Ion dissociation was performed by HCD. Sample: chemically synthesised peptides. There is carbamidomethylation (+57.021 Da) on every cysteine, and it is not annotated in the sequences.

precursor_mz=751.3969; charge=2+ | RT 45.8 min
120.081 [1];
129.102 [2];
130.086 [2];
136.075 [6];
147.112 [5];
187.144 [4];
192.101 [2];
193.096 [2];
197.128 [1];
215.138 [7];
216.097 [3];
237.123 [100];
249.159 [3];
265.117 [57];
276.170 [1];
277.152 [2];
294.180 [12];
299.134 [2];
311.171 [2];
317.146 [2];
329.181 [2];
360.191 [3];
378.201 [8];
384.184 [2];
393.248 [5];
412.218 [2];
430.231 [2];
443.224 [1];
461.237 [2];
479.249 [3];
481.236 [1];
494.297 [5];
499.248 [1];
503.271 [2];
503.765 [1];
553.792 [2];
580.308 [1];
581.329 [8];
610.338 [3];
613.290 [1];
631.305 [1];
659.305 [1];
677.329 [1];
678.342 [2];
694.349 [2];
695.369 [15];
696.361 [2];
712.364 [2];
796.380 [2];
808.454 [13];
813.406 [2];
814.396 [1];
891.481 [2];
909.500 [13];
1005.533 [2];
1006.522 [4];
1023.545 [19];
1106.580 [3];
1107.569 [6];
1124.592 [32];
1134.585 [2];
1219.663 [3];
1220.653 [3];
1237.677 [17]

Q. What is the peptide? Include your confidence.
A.
1. TYLTNTLNSTVFK, probability 99%

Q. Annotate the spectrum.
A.
237.12 a_2
265.12 b_2
1124.59 y_10
1023.55 y_9
1237.68 y_11
695.37 y_6
909.50 y_8
808.45 y_7
294.18 y_2
378.20 b_3
581.33 y_5
215.14 int LT
136.08 imm. Y
1107.57 y_10-NH3
494.30 y_4
147.11 y_1
393.25 y_3
187.14 int LT-CO
1006.52 y_9-NH3
216.10 int TN
1106.58 y_10-H2O
610.34 y_11-H2O++
1220.65 y_11-NH3
479.25 b_4
360.19 b_3-H2O
1219.66 y_11-H2O
317.15 int TNT
461.24 b_4-H2O
329.18 int LTN
1005.53 y_9-H2O
129.10 y_1-H2O
430.23 int LTNT
553.79 y_10-H2O++
311.17 int LTN-H2O
299.13 int TNT-H2O
503.27 y_9-H2O++
130.09 y_1-NH3
678.34 y_6-NH3
277.15 y_2-NH3
276.17 y_2-H2O
197.13 int LT-H2O
443.22 int NTLN
120.08 imm. F
503.77 y_9-NH3++

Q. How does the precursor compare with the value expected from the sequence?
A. Against the calculated m/z of 751.3985, the error is -2.1 ppm.

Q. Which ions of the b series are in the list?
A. b2, b3 and b4.

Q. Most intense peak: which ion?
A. Ion: a_2. m/z: 237.123. Corresponds to the first 2 residues (TY), charge 1+, minus CO.